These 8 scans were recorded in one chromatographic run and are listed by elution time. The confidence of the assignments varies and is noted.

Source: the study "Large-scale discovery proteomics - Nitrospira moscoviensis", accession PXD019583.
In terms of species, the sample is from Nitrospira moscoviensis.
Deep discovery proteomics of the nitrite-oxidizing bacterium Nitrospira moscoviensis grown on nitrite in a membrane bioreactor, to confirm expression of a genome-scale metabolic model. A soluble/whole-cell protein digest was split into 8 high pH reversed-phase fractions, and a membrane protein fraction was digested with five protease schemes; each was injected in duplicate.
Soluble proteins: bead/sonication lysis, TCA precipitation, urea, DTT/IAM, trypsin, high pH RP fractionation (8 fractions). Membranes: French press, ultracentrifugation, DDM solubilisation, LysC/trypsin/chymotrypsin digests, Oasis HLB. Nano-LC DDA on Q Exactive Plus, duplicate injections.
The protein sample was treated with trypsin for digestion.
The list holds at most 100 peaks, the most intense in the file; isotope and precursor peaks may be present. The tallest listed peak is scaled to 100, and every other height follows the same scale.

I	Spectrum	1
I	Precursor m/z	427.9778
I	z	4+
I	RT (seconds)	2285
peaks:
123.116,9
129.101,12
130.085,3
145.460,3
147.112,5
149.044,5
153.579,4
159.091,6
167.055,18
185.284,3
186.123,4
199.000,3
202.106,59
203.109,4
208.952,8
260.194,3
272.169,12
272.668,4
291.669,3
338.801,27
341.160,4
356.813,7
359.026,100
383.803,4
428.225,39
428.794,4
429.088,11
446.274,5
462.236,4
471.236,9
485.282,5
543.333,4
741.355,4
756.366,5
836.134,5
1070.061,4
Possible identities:
- GKTTTDHISPAGPWLK: fairly confident, 90%
Modifications: none
Chemical formula: C77H121N21O23
Mass error: -7.2 ppm
Protein's organism: Nitrospira moscoviensis
Peak assignments:
y1-H2O+: 129.101
y1-NH3+: 130.085
y1+: 147.112
immonium W: 159.091
b2+: 186.123
y2+: 260.194
y4++: 272.169
y4++ M+1: 272.668
y3+: 446.274
b9-H2O++: 462.236
b9++: 471.236
y4+: 543.333
b7+: 741.355

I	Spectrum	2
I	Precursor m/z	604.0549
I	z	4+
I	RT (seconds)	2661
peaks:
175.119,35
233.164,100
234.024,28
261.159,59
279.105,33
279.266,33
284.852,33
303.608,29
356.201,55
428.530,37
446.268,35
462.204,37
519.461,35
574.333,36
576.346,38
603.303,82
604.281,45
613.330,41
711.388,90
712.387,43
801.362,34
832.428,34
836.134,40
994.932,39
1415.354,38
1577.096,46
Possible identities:
- AQRPSTC[Carbamidomethyl]NAM[Oxidation]ETLLIHQSIAR: fairly confident, 90%
Modifications: carbamidomethylation on C7 and oxidation on M10
Chemical formula: C99H169N33O33S2
Mass error: -4.0 ppm
Protein's organism: Nitrospira moscoviensis
Peak assignments:
y1+: 175.119
b3+: 356.201
y4+: 446.268
y5+: 574.333
y10++: 576.346
y6+: 711.388
y6+ M+1: 712.387
b7+: 801.362

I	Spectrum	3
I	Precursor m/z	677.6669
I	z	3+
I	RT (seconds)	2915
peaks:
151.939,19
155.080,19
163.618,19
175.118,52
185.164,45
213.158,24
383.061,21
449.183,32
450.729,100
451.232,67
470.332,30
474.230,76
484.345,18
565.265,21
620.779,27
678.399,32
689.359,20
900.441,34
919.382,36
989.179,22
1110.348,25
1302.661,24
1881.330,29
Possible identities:
- VIPGFM[Oxidation]IQGGDPNSKSPDR: fairly confident, 90%
Modifications: oxidation on M6
Chemical formula: C87H139N25O29S
Mass error: -5.0 ppm
Protein's organism: Nitrospira moscoviensis
Peak assignments:
internal PG: 155.080
y1+: 175.118
a2+: 185.164
b2+: 213.158
internal PGFM[Oxidation]: 449.183
y8++: 450.729
y8++ M+1: 451.232
y4+: 474.230
y11++: 565.265
y12-NH3++: 620.779
y6+: 689.359
y8+: 900.441

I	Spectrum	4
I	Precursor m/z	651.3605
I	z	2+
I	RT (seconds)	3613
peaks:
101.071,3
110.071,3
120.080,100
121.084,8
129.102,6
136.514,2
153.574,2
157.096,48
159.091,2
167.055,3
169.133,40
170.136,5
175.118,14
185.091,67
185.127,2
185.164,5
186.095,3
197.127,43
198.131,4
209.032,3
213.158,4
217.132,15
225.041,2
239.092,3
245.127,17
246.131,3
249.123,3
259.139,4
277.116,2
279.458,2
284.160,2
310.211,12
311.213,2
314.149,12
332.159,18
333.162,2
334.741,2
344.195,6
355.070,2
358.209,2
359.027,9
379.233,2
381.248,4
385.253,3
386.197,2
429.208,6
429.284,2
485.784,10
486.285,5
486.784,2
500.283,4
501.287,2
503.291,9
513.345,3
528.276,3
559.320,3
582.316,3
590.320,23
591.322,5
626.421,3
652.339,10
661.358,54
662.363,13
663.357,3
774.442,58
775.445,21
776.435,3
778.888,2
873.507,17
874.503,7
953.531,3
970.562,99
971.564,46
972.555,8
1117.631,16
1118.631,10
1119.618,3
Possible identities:
- SPFPVIASGGITR: confident, 99%
Modifications: none
Chemical formula: C59H96N16O17
Mass error: -5.7 ppm
Protein's organism: Nitrospira moscoviensis
Peak assignments:
immonium F: 120.080
immonium F M+1: 121.084
a2+: 157.096
internal PV-CO: 169.133
internal PV-CO M+1: 170.136
y1+: 175.118
b2+: 185.091
internal IA: 185.127
internal VI-CO: 185.164
b2+ M+1: 186.095
internal PV: 197.127
internal PV M+1: 198.131
internal VI: 213.158
internal PF-CO: 217.132
internal PF: 245.127
internal PF M+1: 246.131
y2-NH3+: 259.139
internal PVI: 310.211
internal PVI M+1: 311.213
b3-H2O+: 314.149
b3+: 332.159
b3+ M+1: 333.162
internal FPV: 344.195
internal PVIA: 381.248
b4+: 429.208
y10++: 485.784
y10++ M+1: 486.285
y10++ M+2: 486.784
a5+: 500.283
a5+ M+1: 501.287
y5+: 503.291
b5+: 528.276
y11++: 559.320
y6+: 590.320
y6+ M+1: 591.322
y7+: 661.358
y7+ M+1: 662.363
y8+: 774.442
y8+ M+1: 775.445
y9+: 873.507
y9+ M+1: 874.503
y10-NH3+: 953.531
y10+: 970.562
y10+ M+1: 971.564
y11+: 1117.631
y11+ M+1: 1118.631

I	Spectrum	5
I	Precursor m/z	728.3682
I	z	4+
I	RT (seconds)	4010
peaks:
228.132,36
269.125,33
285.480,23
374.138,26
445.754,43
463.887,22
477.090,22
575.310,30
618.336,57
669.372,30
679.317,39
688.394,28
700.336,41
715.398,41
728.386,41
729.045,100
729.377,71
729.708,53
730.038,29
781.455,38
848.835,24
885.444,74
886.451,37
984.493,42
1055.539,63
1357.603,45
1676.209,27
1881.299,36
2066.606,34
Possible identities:
- RAQEALSEVALGGTAVGTGLNC[Carbamidomethyl]HPQFAR: tentative, 60%
Peak assignments:
internal LGG: 228.132
y5+: 618.336
b6+: 669.372
y12++: 679.317
b8+: 885.444
b8+ M+1: 886.451
b9+: 984.493
b10+: 1055.539

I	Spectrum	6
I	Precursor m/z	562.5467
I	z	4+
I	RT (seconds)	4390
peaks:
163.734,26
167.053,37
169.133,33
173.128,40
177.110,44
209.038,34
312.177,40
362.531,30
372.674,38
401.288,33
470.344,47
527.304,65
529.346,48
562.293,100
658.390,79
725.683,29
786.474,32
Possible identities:
- ESDHALHQTLESLKEQILR: tentative, 60%
Peak assignments:
y3+: 401.288
y4+: 529.346
y5+: 658.390
y6+: 786.474

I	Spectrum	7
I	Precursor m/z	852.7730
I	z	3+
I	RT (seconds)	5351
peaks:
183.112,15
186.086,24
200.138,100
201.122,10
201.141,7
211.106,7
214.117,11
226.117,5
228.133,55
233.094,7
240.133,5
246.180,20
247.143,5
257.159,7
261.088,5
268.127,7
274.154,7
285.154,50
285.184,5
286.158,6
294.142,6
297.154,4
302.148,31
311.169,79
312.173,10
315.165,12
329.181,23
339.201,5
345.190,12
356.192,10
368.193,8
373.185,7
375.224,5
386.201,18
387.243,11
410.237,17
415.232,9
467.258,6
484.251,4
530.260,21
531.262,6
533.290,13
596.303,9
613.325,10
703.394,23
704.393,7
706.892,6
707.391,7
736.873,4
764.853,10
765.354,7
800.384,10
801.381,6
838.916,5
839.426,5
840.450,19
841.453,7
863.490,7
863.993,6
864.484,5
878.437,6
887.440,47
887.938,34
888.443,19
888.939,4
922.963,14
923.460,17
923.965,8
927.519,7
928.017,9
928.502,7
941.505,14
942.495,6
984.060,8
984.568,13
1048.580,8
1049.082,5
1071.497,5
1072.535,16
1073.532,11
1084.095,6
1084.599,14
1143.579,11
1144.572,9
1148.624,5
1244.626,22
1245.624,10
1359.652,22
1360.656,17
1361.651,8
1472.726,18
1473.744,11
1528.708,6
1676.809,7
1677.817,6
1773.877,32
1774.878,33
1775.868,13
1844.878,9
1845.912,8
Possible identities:
- NITVNAVAPGFIDTAMTHGLSAEVK: confident, 99%
Modifications: none
Chemical formula: C112H182N30O36S
Mass error: -3.2 ppm
Protein's organism: Nitrospira moscoviensis
Peak assignments:
internal TV-H2O: 183.112
internal NA: 186.086
a2+: 200.138
internal TV: 201.122
a2+ M+1: 201.141
b2-NH3+: 211.106
internal VN: 214.117
internal APG: 226.117
b2+: 228.133
internal MT: 233.094
y2+: 246.180
internal VNA: 285.154
internal VNA M+1: 286.158
internal TVN-H2O: 297.154
internal PGF: 302.148
b3-H2O+: 311.169
b3-H2O+ M+1: 312.173
internal TVN: 315.165
b3+: 329.181
internal AVAP: 339.201
internal NAVA: 356.192
internal APGF: 373.185
y3+: 375.224
internal TVNA: 386.201
b4-H2O+: 410.237
internal PGFI: 415.232
internal PGFID: 530.260
internal PGFID M+1: 531.262
y5+: 533.290
b6-NH3+: 596.303
b6+: 613.325
y7+: 703.394
y7+ M+1: 704.393
y14++: 736.873
y16++: 838.916
y8+: 840.450
y8+ M+1: 841.453
y17-H2O++: 878.437
y17++: 887.440
y17++ M+1: 887.938
y17++ M+2: 888.443
y17++ M+3: 888.939
y18++: 922.963
y18++ M+1: 923.460
y18++ M+2: 923.965
y9+: 941.505
y10+: 1072.535
y10+ M+1: 1073.532
y11+: 1143.579
y12+: 1244.626
y12+ M+1: 1245.624
y13+: 1359.652
y13+ M+1: 1360.656
y13+ M+2: 1361.651
y14+: 1472.726
y16+: 1676.809
y16+ M+1: 1677.817
y17+: 1773.877
y17+ M+1: 1774.878
y17+ M+2: 1775.868

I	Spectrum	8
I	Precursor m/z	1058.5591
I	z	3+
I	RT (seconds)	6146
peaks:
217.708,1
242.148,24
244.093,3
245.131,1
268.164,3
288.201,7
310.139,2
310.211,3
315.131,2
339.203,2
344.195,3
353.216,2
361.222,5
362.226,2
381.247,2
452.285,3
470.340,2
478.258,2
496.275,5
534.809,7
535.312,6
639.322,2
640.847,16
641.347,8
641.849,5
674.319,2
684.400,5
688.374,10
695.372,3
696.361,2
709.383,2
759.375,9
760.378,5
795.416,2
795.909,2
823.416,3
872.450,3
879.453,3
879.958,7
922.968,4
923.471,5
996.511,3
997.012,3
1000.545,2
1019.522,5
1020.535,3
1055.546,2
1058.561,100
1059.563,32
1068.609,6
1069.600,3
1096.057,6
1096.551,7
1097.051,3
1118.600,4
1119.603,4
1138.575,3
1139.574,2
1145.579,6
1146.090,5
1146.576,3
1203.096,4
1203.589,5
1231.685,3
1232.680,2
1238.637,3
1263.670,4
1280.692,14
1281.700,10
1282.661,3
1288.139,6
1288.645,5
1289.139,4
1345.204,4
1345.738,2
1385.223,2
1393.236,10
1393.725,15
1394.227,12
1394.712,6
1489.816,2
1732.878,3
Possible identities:
- VAAFPIGLDVAQFSPAPPDPDLRDELGLPR: fairly confident, 90%
Modifications: none
Chemical formula: C145H225N37O43
Mass error: -0.1 ppm
Protein's organism: Nitrospira moscoviensis
Peak assignments:
b3+: 242.148
internal PIG: 268.164
internal PPD: 310.139
internal PIGL: 381.247
y8++: 478.258
internal PIGLD: 496.275
y9++: 534.809
y9++ M+1: 535.312
y11++: 640.847
y11++ M+1: 641.347
y11++ M+2: 641.849
y6+: 684.400
y14++: 795.416
y16++: 879.453
y16++ M+1: 879.958
y17++: 922.968
y17++ M+1: 923.471
y18++: 996.511
y18++ M+1: 997.012
y9+: 1068.609
y20++: 1096.057
y20++ M+1: 1096.551
y20++ M+2: 1097.051
y21++: 1145.579
y21++ M+1: 1146.090
y22++: 1203.096
y22++ M+1: 1203.589
y11-NH3+: 1263.670
y11+: 1280.692
y11+ M+1: 1281.700
y24++: 1288.139
y24++ M+1: 1288.645
y24++ M+2: 1289.139
y26++: 1393.236